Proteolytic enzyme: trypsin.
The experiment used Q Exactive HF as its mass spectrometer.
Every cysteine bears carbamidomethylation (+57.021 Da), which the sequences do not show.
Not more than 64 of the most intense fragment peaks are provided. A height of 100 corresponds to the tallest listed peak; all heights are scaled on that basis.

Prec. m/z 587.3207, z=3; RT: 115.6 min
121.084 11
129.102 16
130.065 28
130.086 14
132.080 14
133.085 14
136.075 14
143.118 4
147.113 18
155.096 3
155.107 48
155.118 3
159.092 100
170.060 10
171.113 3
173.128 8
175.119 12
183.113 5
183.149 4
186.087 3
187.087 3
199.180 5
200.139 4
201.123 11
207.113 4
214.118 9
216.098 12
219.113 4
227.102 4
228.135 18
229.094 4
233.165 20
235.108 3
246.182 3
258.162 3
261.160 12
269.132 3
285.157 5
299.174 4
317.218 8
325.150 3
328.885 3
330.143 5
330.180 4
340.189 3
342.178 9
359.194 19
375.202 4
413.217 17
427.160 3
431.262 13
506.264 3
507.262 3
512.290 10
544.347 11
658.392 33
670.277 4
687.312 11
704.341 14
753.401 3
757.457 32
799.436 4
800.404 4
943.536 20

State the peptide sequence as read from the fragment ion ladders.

The precursor is at m/z 587.3207, its charge is 3+, and its neutral mass is 1758.940 Da.

From the C-terminus, the y series, with water plus one proton (19.018) as its origin:
y1 147.113: +128.095 = K
y2 246.182: +99.069 = V
y3 317.218: +71.036 = A
y4 431.262: +114.044 = N
y5 544.347: +113.085 = L/I
y6 658.392: +114.045 = N
y7 757.457: +99.065 = V
y8 943.536: +186.079 = W
Gap between the last y ion and the whole peptide (MH+): 816.41 = a gap that this step does not resolve

Reading the b ions from the N-terminus, with a proton (1.007) as the start:
b2 261.160: +260.153 = a gap (could be F + L/I, in either order)
b3 375.202: +114.042 = N
b 704.341: +329.139 = a gap that this step does not resolve

The complement of y 943.536 lies 113.08 from b 704.341: L/I

These steps get as far as <260.153>N<329.139>LWVNLNAVK, leaving the gaps open. Mass does not tell L from I, so L stands for either.

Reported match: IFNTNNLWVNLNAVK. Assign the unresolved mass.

Gap 260.153 -> IF (260.152)
Gap 329.139 -> TNN (329.134)
Calculated mass 1758.942 Da; observed 1758.940 Da.

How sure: 0.99
Peak assignments:
129.102 → y1-H2O
130.086 → y1-NH3
143.118 → internal AV-CO
147.113 → y1
159.092 → immonium W
171.113 → internal AV
186.087 → internal NA
200.139 → internal NL-CO
214.118 → internal VN
216.098 → internal NT
228.135 → internal NL
229.094 → internal NN
233.165 → a2
246.182 → y2
261.160 → b2
285.157 → internal NAV
299.174 → internal LNA
317.218 → y3
330.143 → internal NTN
342.178 → internal NNL
375.202 → b3
413.217 → internal NLNA
431.262 → y4
544.347 → y5
658.392 → y6
687.312 → b6-NH3
704.341 → b6
757.457 → y7
943.536 → y8